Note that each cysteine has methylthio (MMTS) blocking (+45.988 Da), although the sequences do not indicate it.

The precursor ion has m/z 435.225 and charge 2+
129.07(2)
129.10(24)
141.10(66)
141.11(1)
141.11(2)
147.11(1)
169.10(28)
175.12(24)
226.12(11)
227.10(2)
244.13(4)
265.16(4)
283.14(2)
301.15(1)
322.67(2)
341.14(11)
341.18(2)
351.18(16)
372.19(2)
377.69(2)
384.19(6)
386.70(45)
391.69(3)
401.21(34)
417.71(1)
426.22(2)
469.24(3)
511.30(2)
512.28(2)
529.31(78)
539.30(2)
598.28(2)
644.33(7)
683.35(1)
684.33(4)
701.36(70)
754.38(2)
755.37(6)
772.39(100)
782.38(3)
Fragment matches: int AG = 129.07, a2 = 141.10, b2 = 169.10, y1 = 175.12, b3 = 226.12, int PE = 227.10, int DK = 244.13, y4++ = 265.16, int GDK = 301.15, y5++ = 322.67, b4 = 341.14, int DKP = 341.18, y6++ = 351.18, int AGDK = 372.19, y7-H2O++ = 377.69, y3-NH3 = 384.19, y7++ = 386.70, y3 = 401.21, precursor-H2O++ = 426.22, b5 = 469.24, y4-H2O = 511.30, y4-NH3 = 512.28, y4 = 529.31, y5 = 644.33, y6-H2O = 683.35, y6-NH3 = 684.33, y6 = 701.36, y7-H2O = 754.38, y7-NH3 = 755.37, y7 = 772.39
Peptide call: PAGDKPER
Assignment confidence: 0.99
Modifications: none | Molecular formula: C36H60N12O13 | Monoisotopic mass: 868.4403 Da | Share of listed intensity explained: 93% | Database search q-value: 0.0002 | Protein match: RRM domain-containing protein (Mp_3g24820, A0AAF6B4H0) | Protein positions: 272-279 | Species: Marchantia polymorpha

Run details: Species: Marchantia polymorpha. The proteins underwent trypsin digestion. Mass spectrometer Orbitrap Exploris 480, fragmentation HCD.